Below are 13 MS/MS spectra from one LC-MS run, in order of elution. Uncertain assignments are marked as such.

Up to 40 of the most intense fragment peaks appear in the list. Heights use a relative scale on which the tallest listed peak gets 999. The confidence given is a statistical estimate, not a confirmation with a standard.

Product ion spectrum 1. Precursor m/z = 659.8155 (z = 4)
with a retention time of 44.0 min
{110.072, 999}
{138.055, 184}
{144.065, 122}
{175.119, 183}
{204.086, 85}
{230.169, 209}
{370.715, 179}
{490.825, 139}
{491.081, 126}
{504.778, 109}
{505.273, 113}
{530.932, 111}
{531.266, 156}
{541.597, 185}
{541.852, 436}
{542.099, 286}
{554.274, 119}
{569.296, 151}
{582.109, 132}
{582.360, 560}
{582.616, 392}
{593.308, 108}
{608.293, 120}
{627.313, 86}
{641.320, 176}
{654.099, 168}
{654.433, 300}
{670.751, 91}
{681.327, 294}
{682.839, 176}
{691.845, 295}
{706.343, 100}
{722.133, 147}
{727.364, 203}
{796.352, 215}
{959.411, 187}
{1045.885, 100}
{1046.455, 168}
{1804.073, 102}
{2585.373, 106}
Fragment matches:
ion	m/z
y1 +R	175.119
y5	681.327
y6 +N[Deamidated]	796.352
y7 +Y	959.411
y8 +S	1046.455
b5++	370.715
b8++ +PGN	504.778
b9++ +E	569.296
b11++ +GS	641.320
b12++ +T	691.845
b13++ +A	727.364
b14+++ +H	530.932
b12-H2O++	682.839
immonium H	110.072
whole tag	230.169
b14+++ isotope	531.266
Call: [TMT6plex]-RPGAEPGNEGSTAHSYN[Deamidated]QYSQR (prob. 0.95)
Mass error: +4.4 ppm | Intensity explained: 47% | Order not shown by the fragments: R1-E5, P6-N8, G10-S11, Q18-Q21

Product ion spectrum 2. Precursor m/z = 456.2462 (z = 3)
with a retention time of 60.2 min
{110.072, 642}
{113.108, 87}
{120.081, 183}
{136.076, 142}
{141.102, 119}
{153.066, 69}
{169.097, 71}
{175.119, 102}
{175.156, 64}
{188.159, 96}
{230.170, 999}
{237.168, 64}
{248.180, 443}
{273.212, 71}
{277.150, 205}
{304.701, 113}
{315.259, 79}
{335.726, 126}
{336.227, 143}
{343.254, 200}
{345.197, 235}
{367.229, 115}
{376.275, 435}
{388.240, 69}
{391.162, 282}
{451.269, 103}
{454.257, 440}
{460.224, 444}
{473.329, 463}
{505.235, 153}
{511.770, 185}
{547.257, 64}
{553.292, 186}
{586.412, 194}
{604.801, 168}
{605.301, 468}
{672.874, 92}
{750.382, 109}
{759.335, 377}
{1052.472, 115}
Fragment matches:
ion	m/z
y1 +K[TMT6plex]	376.275
y2 +P	473.329
y2++	237.168
y3 +L	586.412
y6++ +SPD[Cation:Na]	454.257
y7++ +D	511.770
b1 +[TMT6plex]-D	345.197
b2 +D	460.224
b3 +S	547.257
whole tag	230.170
Call: [TMT6plex]-DDSPDLPK[TMT6plex] with a sodium ion in place of a proton (+21.982 Da) (unlocalised) (prob. 0.90)
Source protein: Albumin (ALB, P02769)

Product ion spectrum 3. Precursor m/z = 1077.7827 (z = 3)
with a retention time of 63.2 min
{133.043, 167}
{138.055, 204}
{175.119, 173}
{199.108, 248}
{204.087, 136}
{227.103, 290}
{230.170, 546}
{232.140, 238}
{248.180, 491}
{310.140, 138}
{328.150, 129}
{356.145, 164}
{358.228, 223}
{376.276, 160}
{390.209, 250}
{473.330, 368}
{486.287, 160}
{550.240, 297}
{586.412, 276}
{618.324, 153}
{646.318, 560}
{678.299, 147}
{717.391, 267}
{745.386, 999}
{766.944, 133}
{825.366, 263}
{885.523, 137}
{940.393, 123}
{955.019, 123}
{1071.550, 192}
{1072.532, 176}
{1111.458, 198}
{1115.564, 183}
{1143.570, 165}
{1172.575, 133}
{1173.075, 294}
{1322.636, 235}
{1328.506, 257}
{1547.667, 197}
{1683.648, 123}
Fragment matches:
ion	m/z
y1 +R	175.119
y2 +G	232.140
y4 +GT	390.209
y5 +C[Carbamidomethyl]	550.240
y6 +Q	678.299
y7 +F	825.366
y8 +D	940.393
y10 +GN	1111.458
y12 +GC[Carbamidomethyl]	1328.506
y15 +PEE	1683.648
b1 +[TMT6plex]-Q	358.228
b2 +Q	486.287
b3 +C[Carbamidomethyl]	646.318
b4 +V	745.386
b7 +PTE	1072.532
b8 +A	1143.570
b11 +C[Carbamidomethyl]ED	1547.667
a3	618.324
a4	717.391
a8	1115.564
internal PT	199.108
internal PE	227.103
internal PTE-H2O	310.140
internal PTE	328.150
internal PEE	356.145
immonium C(cam)	133.043
whole tag	230.170
Call: [TMT6plex]-QQC[Carbamidomethyl]VPTEAC[Carbamidomethyl]EDPEEGC[Carbamidomethyl]GNDFQC[Carbamidomethyl]GTGR selected as M+1 (prob. 0.99)
Intensity explained: 70% | Source protein: Complement component C9 (C9, Q3MHN2) | Order not shown by the fragments: P5-E7, C9-D11, P12-E14, G15-C16, G17-N18, G23-T24

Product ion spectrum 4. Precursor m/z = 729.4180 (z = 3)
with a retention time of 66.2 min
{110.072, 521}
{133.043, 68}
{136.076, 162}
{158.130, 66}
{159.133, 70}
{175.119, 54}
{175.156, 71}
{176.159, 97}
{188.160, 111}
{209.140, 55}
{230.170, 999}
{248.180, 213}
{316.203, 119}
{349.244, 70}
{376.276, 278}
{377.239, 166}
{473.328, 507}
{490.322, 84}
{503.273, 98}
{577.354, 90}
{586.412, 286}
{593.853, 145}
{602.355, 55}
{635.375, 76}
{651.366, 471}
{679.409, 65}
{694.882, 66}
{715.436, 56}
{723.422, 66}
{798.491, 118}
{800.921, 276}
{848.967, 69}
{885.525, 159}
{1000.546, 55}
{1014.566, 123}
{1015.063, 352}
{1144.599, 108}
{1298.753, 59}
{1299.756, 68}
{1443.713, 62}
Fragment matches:
ion	m/z
y1 +K[TMT6plex]	376.276
y2 +P	473.328
y3 +L	586.412
y5 +PD	798.491
y6 +S	885.525
y7 +D	1000.546
y11++	848.967
b1 +[TMT6plex]-F	377.239
b2 +L	490.322
b3 +S	577.354
b6++ +HK[TMT6plex]D	593.853
b7++ +D	651.366
b8++ +S	694.882
b10++ +PD	800.921
a1	349.244
parent-H2O+++	723.422
immonium H	110.072
whole tag	230.170
Call: [TMT6plex]-FLSHK[TMT6plex]DDSPDLPK[TMT6plex] (prob. 0.99)
Mass error: -1.4 ppm | Intensity explained: 67% | Source protein: Albumin (ALB, P02769) | Order not shown by the fragments: H4-D6, P9-D10

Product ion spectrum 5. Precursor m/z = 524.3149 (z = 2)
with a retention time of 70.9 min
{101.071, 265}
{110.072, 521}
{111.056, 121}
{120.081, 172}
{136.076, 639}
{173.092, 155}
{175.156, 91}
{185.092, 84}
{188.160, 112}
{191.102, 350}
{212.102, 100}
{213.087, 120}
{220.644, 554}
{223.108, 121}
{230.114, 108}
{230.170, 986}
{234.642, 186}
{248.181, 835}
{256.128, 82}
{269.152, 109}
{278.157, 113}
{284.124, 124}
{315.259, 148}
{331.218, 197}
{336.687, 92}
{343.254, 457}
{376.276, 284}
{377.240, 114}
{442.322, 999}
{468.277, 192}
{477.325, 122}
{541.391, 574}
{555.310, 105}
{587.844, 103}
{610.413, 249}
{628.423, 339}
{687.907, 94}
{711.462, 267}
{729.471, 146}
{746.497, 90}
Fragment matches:
ion	m/z
y2 +TA	191.102
b1 +[TMT6plex]-L	343.254
b2 +V	442.322
b3 +V	541.391
b4 +S	628.423
b5 +T	729.471
y2-H2O	173.092
b4-H2O	610.413
b5-H2O	711.462
a1	315.259
immonium Q	101.071
whole tag	230.170
Call: [TMT6plex]-LVVSTQTA (prob. 0.99)
Mass error: -2.1 ppm | Intensity explained: 47% | Source protein: Albumin (ALB, P02769) | Order not shown by the fragments: T7-A8

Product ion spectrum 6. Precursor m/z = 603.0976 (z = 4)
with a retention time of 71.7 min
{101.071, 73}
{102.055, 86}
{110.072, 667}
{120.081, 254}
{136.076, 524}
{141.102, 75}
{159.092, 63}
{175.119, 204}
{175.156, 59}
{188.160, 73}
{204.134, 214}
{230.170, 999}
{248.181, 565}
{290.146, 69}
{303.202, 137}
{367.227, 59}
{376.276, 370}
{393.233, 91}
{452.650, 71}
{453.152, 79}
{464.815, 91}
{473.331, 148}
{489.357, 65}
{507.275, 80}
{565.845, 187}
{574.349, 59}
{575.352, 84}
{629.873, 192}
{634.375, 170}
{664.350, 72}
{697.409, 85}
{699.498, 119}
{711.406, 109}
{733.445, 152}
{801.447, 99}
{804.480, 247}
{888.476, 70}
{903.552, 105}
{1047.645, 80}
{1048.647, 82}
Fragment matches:
ion	m/z
y1 +R	175.119
y5	575.352
y7 +PE	801.447
y8 +S	888.476
b6++	565.845
b7++ +Q	629.873
b8++ +Y	711.406
immonium Q	101.071
immonium E	102.055
immonium Y	136.076
whole tag	230.170
Call: [TMT6plex]-LSVEK[TMT6plex]DQYVSPETVTVR selected as M+1 (prob. 0.85)
Intensity explained: 37% | Source protein: Sushi domain-containing protein (G3N0S9) | Order not shown by the fragments: L1-D6, P11-E12, T13-V16

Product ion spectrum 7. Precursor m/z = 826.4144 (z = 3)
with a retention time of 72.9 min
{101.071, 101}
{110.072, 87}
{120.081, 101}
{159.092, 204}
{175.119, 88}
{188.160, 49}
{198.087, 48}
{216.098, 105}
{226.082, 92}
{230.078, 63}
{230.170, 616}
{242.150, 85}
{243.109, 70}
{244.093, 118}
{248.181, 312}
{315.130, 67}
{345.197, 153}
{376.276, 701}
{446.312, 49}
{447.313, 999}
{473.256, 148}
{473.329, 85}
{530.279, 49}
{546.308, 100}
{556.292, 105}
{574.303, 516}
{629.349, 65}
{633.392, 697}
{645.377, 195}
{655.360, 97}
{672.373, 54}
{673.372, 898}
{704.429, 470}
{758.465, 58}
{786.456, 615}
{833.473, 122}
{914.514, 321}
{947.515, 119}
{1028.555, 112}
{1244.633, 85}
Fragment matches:
ion	m/z
y1 +K[TMT6plex]	376.276
y2 +A	447.313
y3 +W	633.392
y4 +A	704.429
y5 +E	833.473
y6 +N	947.515
b1 +[TMT6plex]-D	345.197
b2 +Q	473.256
b3 +T	574.303
b4 +V	673.372
b5 +I	786.456
b6 +Q	914.514
b7 +N	1028.555
b9 +TD	1244.633
b3-H2O	556.292
b4-H2O	655.360
a3	546.308
a4	645.377
a5	758.465
internal NT-H2O	198.087
internal NT	216.098
internal NE-H2O	226.082
internal NN[Deamidated]	230.078
internal IQ	242.150
internal QN	243.109
internal NE	244.093
internal NEA	315.130
immonium Q	101.071
immonium W	159.092
whole tag	230.170
Call: [TMT6plex]-DQTVIQNTDGNN[Deamidated]NEAWAK[TMT6plex] (prob. 0.45); alternatively [TMT6plex]-DQTVIQNTDGN[Deamidated]NNEAWAK[TMT6plex] (prob. 0.40); alternatively [TMT6plex]-DQTVIQNTDGNNNEAWAK[TMT6plex] selected as M+1 (prob. 0.05)
Source protein: Serotransferrin (TF, Q29443)

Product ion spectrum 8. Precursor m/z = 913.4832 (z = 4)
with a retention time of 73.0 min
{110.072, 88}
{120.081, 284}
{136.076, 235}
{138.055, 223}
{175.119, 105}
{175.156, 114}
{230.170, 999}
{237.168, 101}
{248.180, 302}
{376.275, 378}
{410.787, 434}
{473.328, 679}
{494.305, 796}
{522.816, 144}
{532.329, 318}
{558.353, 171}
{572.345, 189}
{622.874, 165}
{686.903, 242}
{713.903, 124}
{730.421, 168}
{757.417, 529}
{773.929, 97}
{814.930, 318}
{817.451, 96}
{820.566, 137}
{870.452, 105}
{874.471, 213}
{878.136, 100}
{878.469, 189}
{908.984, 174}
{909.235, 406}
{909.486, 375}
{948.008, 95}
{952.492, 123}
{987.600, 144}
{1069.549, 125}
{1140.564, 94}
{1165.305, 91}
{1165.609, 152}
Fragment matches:
ion	m/z
y1 +K[TMT6plex]	376.275
y3 +SK[TMT6plex]	820.566
y3++	410.787
y5++ +QD	532.329
y8++ +FTD	713.903
y9++ +S	757.417
y10++ +N[Deamidated]	814.930
y12++ +FQ	952.492
b4	987.600
b4++	494.305
b5++ +G	522.816
b6++ +V	572.345
b7++ +T	622.874
b8++ +Q	686.903
b9++ +S	730.421
b10++ +S	773.929
b11++ +S	817.451
b12++ +N	874.471
b13++ +F	948.008
b15++ +QN[Deamidated]	1069.549
y11-NH3++	870.452
parent-H2O++++	908.984
parent-NH3++++	909.235
immonium F	120.081
whole tag	230.170
parent-NH3++++ isotope	909.486
Call: [TMT6plex]-WK[TMT6plex]VDGVTQSSSNFQN[Deamidated]SFTDQDSK[TMT6plex]K[TMT6plex] (prob. 0.95)
Mass error: +0.0 ppm | Intensity explained: 73% | Order not shown by the fragments: W1-D4, F17-D19, Q20-D21, S22-K23

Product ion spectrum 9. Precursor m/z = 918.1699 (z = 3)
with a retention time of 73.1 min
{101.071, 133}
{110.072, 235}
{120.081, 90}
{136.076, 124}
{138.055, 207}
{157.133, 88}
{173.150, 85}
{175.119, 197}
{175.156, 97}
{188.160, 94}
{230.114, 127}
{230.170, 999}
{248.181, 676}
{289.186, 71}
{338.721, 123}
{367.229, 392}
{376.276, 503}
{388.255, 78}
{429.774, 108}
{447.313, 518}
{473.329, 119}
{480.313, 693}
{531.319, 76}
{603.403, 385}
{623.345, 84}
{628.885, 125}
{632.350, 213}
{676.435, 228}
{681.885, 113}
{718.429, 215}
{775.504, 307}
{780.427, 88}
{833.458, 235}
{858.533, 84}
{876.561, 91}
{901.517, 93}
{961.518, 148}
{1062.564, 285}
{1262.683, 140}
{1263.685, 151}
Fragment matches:
ion	m/z
y1 +K[TMT6plex]	376.276
y2 +A	447.313
y4 +GV	603.403
y5 +D	718.429
y6 +D	833.458
y7 +Q	961.518
y8 +T	1062.564
y10 +SL	1262.683
b1 +[TMT6plex]-H	367.229
b2 +I	480.313
b3++ +P	289.186
b4 +V	676.435
b4++	338.721
b5 +V	775.504
b5++	388.255
b8++ +TQG	531.319
b10 +SN[Deamidated]	1263.685
b10++	632.350
b11++ +V	681.885
b6-H2O	858.533
b6-H2O++	429.774
b10-H2O++	623.345
b13-H2O++	780.427
internal TQ	230.114
immonium Q	101.071
immonium H	110.072
whole tag	230.170
Call: [TMT6plex]-HIPVVTQGSN[Deamidated]VQSLTQDDGVAK[TMT6plex] (prob. 0.95)
Mass error: +2.5 ppm | Intensity explained: 76% | Source protein: Complement C3 (C3, Q2UVX4) | Order not shown by the fragments: T6-G8, S9-N10, S13-L14, G19-V20

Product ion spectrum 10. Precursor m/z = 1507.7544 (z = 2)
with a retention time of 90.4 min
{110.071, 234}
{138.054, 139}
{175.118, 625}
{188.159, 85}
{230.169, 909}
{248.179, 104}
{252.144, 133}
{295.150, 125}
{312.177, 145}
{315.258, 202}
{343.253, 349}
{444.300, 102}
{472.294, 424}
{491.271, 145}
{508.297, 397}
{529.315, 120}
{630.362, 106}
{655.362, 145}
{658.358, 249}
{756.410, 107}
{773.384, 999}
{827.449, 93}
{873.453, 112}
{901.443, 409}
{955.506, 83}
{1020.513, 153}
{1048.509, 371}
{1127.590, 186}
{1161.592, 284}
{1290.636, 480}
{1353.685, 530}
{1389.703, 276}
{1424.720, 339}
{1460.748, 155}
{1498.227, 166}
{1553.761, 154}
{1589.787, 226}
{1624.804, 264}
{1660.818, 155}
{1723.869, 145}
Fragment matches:
ion	m/z
y1 +R	175.118
y2 +H	312.177
y4 +PV	508.297
y5 +F	655.362
y6 +T	756.410
y7 +A	827.449
y8 +Q	955.506
y10 +AT	1127.590
y12 +PE	1353.685
y13 +A	1424.720
y14 +E	1553.761
y15 +A	1624.804
y16 +V	1723.869
b1 +[TMT6plex]-L	343.253
b2 +E	472.294
b3 +G	529.315
b4 +E	658.358
b5 +D	773.384
b6 +Q	901.443
b7 +F	1048.509
b8 +L	1161.592
b9 +E	1290.636
b10 +V	1389.703
b11 +A	1460.748
b12 +E	1589.787
b13 +A	1660.818
y2-NH3	295.150
y4-NH3	491.271
a1	315.258
a2	444.300
a4	630.362
a6	873.453
a7	1020.513
immonium H	110.071
whole tag	230.169
Call: [TMT6plex]-LEGEDQFLEVAEAPEATQATFPVHR selected as M+1 (prob. 0.99)
Intensity explained: 94% | Source protein: Alpha-1B-glycoprotein (A1BG, Q2KJF1) | Order not shown by the fragments: P14-E15, A16-T17, P22-V23

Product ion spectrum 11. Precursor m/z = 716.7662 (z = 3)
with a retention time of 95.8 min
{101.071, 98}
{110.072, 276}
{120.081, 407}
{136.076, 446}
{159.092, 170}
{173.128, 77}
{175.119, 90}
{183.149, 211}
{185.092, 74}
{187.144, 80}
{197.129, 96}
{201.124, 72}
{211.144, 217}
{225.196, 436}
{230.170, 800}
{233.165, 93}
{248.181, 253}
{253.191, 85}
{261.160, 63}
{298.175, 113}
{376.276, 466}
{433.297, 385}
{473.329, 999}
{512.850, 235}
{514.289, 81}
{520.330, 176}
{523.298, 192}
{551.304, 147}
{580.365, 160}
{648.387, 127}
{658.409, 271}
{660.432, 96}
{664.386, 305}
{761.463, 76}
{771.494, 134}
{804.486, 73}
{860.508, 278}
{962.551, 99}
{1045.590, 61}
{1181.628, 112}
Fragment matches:
ion	m/z
y1 +K[TMT6plex]	376.276
y2 +G	433.297
y3 +S	520.330
y4 +Q	648.387
b3 +[TMT6plex]-GTY	551.304
b4 +I	664.386
b6 +PV	860.508
immonium Q	101.071
immonium Y	136.076
whole tag	230.170
Call: [TMT6plex]-GTYIPVPLVSELQSGK[TMT6plex] selected as M+2 (prob. 0.90)
Intensity explained: 37% | Source protein: Coagulation factor XIII A chain (F13A1, P12260) | Order not shown by the fragments: G1-Y3, P5-V6, P7-L12

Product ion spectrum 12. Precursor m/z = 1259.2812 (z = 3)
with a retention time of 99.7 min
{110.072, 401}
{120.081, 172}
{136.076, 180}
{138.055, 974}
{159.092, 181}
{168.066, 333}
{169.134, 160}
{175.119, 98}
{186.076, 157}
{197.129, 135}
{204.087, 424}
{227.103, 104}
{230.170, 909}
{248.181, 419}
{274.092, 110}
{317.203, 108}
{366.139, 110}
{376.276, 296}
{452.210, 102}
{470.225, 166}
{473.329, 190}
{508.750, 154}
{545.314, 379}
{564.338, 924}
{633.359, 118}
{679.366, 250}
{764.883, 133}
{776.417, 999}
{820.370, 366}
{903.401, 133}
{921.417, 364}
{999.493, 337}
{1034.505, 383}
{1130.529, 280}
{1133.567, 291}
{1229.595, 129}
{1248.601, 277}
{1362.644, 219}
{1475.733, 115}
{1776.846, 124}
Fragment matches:
ion	m/z
y1 +K[TMT6plex]	376.276
y3 +GM	564.338
y4 +N[Deamidated]	679.366
y5 +P	776.417
y8 +GC[Carbamidomethyl]H	1130.529
y9 +V	1229.595
y11++ +LW	764.883
y16++	999.493
b1 +[TMT6plex]-S	317.203
b3 +LD	545.314
b5 +C[Carbamidomethyl]D	820.370
b6 +T	921.417
b7 +L	1034.505
b8 +V	1133.567
b9 +D	1248.601
b10 +N	1362.644
b11 +I	1475.733
b14 +SVD	1776.846
b6-H2O	903.401
internal PV-CO	169.134
internal PV	197.129
internal PVTGD	470.225
immonium H	110.072
immonium W	159.092
whole tag	230.170
Call: [TMT6plex]-SLDC[Carbamidomethyl]DTLVDNISVDPVTGDLWVGC[Carbamidomethyl]HPN[Deamidated]GMK[TMT6plex] selected as M+2 (prob. 0.90)
Intensity explained: 69% | Source protein: Paraoxonase (PON1, Q2KIW1) | Order not shown by the fragments: L2-D3, C4-D5, S12-D14, P15-D19, L20-W21, G23-H25, G28-M29

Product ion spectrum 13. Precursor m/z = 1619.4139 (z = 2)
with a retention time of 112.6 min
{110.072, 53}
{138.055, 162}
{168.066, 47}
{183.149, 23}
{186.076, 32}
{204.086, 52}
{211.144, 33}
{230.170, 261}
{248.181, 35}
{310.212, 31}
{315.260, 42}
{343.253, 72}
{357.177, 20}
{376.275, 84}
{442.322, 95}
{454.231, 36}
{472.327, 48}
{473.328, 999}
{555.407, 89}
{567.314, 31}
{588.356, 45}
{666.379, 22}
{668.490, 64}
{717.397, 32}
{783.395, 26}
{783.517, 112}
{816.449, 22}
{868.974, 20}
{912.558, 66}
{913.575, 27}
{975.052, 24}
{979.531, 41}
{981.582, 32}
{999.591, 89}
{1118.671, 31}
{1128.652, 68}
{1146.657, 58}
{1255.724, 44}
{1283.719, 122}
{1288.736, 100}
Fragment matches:
ion	m/z
y1 +K[TMT6plex]	376.275
y2 +P	473.328
y3 +D	588.356
y4 +E	717.397
y6 +YV	979.531
y9 +PLV	1288.736
b1 +[TMT6plex]-I	343.253
b2 +V	442.322
b3 +L	555.407
b4 +L	668.490
b5 +D	783.517
b6 +E	912.558
b7 +S	999.591
b8 +F	1146.657
b9 +H	1283.719
b13++	868.974
b15++ +LV	975.052
b7-H2O	981.582
b8-H2O	1128.652
a1	315.260
a8	1118.671
a9	1255.724
internal PL-CO	183.149
internal PL	211.144
internal LVP	310.212
internal LNE	357.177
internal PLNE	454.231
internal PLNEL	567.314
internal PLNELV	666.379
immonium H	110.072
whole tag	230.170
Call: [TMT6plex]-IVLLDESFHPLNELVPLVYVEDPK[TMT6plex] selected as M+1 (prob. 0.99)
Intensity explained: 86% | Source protein: Alpha-2-macroglobulin (A2M, Q7SIH1) | Order not shown by the fragments: P10-E13, L14-V15, P16-V18, Y19-V20

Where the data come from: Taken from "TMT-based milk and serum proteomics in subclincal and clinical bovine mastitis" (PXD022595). Taxon: Bos taurus. Naturally occurring bovine mastitis was studied by quantifying milk and serum proteome changes in healthy cows, cows with subclinical mastitis and cows with clinical mastitis. Samples from individual cows were TMT sixplex labelled together with a pooled internal standard and analysed by shotgun LC-MS/MS; these runs are the serum sets. Recorded for this sample: material: serum. Enzymatic digestion was performed using trypsin. Analysis was carried out on Q Exactive.